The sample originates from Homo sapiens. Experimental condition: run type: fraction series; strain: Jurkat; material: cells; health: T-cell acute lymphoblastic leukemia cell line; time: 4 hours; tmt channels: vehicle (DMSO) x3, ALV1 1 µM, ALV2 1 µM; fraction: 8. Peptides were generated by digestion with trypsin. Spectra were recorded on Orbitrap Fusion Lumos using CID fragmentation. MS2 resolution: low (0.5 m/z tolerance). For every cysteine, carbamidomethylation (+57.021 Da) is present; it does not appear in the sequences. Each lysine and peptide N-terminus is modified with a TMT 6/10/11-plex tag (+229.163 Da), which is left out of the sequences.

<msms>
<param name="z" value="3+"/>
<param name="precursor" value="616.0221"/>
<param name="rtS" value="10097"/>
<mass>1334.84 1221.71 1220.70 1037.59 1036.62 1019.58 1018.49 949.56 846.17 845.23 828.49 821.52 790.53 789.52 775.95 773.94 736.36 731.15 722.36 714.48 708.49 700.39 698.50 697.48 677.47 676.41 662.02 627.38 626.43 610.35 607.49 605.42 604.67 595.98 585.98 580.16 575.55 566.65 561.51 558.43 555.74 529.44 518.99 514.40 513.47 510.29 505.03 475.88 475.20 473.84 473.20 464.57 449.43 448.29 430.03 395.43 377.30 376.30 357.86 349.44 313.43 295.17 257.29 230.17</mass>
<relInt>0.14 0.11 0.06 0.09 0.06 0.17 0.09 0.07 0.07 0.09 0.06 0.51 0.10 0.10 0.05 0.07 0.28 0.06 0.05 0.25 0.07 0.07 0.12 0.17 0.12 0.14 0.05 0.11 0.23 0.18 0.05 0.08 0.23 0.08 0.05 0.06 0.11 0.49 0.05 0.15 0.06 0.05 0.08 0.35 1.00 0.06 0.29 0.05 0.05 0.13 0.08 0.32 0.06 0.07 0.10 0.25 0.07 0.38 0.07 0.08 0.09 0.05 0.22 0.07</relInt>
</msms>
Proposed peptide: AFPMLCSLALHK
Confidence in the match: 99%
Mods: only the fixed ones | Molecular formula: C79[13C]8H142N18[15N]2O19S2 | Precursor error: +1.8 ppm | Matched intensity: 53% | Neutral mass: 1845.044 Da | Stretches of unproven order: A1-F2, P3-M4
Assigned peaks: y2^2 (257.29), y4^2 (349.44), y1 (376.30), y1 M+1 (377.30), b5^2 (395.43), b2 (448.29), b6^2 (475.20), y2 (513.47), y2 M+1 (514.40), b7^2 (518.99), y7^2 (529.44), b8-H2O^2 (566.65), b8^2 (575.55), y8^2 (585.98), precursor-H2O^3 (610.35), y3 (626.43), y3 M+1 (627.38), b4 (676.41), y4 (697.48), y10^2 (700.39), b11^2 (736.36), b5 (789.52), b6 (949.56), b7-H2O (1018.49), b7 (1036.62), b9 (1220.70)